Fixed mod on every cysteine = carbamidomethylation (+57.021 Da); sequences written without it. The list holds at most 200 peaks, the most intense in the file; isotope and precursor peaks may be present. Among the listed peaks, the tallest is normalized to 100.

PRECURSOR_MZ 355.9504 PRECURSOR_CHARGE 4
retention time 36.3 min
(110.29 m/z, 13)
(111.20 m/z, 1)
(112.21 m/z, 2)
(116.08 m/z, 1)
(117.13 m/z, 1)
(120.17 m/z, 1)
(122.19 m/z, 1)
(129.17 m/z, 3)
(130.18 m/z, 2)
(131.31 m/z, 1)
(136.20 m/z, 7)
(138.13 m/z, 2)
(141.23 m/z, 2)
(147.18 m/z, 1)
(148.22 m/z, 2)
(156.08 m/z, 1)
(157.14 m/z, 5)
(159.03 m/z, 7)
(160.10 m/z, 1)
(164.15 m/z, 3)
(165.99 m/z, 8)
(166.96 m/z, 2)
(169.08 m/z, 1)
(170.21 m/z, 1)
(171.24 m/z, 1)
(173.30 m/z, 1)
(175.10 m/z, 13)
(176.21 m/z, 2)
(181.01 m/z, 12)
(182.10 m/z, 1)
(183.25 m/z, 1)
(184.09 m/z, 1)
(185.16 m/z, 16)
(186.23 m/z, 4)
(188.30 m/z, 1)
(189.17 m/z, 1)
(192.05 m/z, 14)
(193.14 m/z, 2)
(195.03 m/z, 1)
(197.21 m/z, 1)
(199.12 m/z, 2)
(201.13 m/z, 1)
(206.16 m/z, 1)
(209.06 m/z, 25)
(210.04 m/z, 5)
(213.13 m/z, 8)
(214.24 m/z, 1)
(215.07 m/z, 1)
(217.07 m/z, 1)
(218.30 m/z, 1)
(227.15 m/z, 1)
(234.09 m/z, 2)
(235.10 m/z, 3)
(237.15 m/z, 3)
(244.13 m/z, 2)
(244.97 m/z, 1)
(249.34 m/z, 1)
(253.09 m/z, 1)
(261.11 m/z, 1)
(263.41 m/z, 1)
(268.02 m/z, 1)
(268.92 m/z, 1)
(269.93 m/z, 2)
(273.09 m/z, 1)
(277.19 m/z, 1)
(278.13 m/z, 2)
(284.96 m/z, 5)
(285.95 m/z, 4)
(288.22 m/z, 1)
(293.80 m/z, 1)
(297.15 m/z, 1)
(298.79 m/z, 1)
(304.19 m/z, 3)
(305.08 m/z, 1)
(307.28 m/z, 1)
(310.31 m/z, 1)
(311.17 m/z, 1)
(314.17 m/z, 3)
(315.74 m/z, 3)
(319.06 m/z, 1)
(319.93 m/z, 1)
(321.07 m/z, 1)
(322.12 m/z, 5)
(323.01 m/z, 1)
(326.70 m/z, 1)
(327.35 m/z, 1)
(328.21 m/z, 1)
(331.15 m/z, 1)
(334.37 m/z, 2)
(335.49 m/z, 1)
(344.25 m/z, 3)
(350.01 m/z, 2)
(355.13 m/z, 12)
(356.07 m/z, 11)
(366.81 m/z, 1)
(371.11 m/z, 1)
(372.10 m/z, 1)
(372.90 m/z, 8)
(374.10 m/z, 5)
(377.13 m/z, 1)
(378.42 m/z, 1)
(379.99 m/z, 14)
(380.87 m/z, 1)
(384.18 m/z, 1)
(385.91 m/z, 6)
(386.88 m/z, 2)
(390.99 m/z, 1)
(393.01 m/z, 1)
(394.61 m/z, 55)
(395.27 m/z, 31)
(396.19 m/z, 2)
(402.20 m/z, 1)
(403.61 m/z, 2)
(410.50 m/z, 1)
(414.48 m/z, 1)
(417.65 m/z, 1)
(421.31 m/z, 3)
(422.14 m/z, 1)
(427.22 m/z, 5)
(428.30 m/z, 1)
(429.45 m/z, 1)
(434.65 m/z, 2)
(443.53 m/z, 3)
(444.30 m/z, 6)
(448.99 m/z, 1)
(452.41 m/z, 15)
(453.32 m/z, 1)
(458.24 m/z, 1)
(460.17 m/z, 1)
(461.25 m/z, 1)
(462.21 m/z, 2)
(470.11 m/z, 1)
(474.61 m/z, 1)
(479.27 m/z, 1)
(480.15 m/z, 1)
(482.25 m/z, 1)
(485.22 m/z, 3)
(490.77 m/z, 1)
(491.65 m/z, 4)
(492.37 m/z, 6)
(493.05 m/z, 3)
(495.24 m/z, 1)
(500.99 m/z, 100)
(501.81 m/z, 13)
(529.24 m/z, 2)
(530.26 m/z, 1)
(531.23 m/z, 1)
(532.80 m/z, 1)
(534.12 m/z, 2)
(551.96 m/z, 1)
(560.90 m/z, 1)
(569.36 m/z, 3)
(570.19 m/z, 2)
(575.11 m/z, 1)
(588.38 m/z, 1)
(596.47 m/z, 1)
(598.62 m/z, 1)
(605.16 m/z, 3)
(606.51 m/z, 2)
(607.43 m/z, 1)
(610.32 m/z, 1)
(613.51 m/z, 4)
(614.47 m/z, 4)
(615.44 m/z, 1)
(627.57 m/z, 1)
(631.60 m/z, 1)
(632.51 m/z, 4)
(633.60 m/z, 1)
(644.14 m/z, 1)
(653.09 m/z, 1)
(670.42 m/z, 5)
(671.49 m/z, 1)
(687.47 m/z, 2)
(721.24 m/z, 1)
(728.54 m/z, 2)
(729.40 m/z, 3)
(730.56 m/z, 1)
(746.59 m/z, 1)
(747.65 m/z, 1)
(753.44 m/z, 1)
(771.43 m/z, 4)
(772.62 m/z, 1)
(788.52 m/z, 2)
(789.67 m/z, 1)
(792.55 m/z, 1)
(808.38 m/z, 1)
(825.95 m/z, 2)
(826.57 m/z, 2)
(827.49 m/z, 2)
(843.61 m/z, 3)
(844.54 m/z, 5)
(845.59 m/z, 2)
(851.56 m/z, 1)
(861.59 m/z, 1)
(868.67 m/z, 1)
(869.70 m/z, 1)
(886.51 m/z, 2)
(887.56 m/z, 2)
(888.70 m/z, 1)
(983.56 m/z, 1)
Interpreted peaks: 175.10 [y1]; 444.30 [y3]; 394.61 [y6++]; 452.41 [y7++]; 500.99 [y8++]; 569.36 [y9++]; 379.99 [y9+++]; 213.13 [b2]; 421.31 [b4]; 314.17 [y2-NH3]; 427.22 [y3-NH3]; 185.16 [a2]; 110.29 [immonium H]; 159.03 [immonium W]; 422.14 [b4 isotope]; 428.30 [y3-NH3 isotope]
Putative IDs:
1. VIAHPDTGWLRR (99%)
Mods: none | Calculated monoisotopic mass: 1419.7735 Da | Protein: Pseudouridine synthase (KEC54_21785, A0AAX3WC06) | Protein positions: 141-152 | Neutral mass: 1419.772 Da

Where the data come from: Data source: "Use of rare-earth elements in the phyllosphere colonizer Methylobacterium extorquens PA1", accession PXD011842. Sampled organism(s): Methylorubrum extorquens PA1. Conditions of this sample: strain: PA1; material: bacterial cells. The peptides result from digestion with trypsin. The instrument was Orbitrap Fusion, and the fragmentation method was HCD. Fragment m/z values are accurate only to about 0.5.